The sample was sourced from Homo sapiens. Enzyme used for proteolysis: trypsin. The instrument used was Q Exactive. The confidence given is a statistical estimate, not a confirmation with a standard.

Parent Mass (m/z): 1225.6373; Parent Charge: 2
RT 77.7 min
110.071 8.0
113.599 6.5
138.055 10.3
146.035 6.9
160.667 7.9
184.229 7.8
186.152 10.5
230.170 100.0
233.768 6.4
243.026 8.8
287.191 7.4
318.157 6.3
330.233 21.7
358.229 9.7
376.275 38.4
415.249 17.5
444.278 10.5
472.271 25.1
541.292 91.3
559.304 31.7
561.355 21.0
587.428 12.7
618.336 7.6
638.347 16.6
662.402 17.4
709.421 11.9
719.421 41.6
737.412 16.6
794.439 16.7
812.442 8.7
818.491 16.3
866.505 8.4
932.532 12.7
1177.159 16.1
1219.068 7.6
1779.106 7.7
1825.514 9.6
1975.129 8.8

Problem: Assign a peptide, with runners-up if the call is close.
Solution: [TMT6plex]-GAGGS[Phospho]PVGVEEGLVNVGTGQK[TMT6plex] (very high)

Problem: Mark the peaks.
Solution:
cleaved tag: 230.17
b1: 287.19
a2: 330.23
b2: 358.23
y1: 376.28
b3: 415.25
a4: 444.28
b4: 472.27
b5-H3PO4: 541.29
y3: 561.36
b6-H3PO4: 638.35
y4: 662.40
y5: 719.42
b7-H3PO4: 737.41
b8-H3PO4: 794.44
y6: 818.49
y7: 932.53

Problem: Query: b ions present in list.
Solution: b1, b2, b3 and b4.

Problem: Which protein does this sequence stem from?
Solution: Retinoic acid-induced protein 1 (RAI1, Q7Z5J4), residues 1370 to 1390.

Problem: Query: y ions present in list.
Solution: y1, y3, y4, y5, y6 and y7.